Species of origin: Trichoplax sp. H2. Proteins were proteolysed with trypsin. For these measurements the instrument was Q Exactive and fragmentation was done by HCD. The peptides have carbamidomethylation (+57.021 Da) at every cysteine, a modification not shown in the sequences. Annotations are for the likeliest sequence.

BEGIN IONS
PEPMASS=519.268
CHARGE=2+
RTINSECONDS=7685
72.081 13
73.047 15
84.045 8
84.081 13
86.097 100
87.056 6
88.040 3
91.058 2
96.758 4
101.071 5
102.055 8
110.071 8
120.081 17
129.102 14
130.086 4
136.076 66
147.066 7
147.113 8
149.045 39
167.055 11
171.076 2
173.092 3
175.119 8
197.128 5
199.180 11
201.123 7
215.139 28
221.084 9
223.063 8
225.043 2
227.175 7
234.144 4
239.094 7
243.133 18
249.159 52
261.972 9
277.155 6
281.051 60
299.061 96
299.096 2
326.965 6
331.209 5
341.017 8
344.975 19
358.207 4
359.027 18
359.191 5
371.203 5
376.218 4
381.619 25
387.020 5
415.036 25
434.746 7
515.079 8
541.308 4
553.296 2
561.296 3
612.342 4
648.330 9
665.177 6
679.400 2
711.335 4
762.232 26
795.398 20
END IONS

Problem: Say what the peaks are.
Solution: 175.119 y1 +R; 331.209 y3 +GV; 561.296 y5 +TE; 648.330 y6 +S; 795.398 y7 +F; 243.133 b2 +LE; 215.139 a2; 72.081 imm V; 84.045 imm E-H2O; 86.097 imm L/I; 102.055 imm E; 120.081 imm F

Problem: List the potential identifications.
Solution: LEFSTEGVR
Estimated confidence: 99%
Could also be: none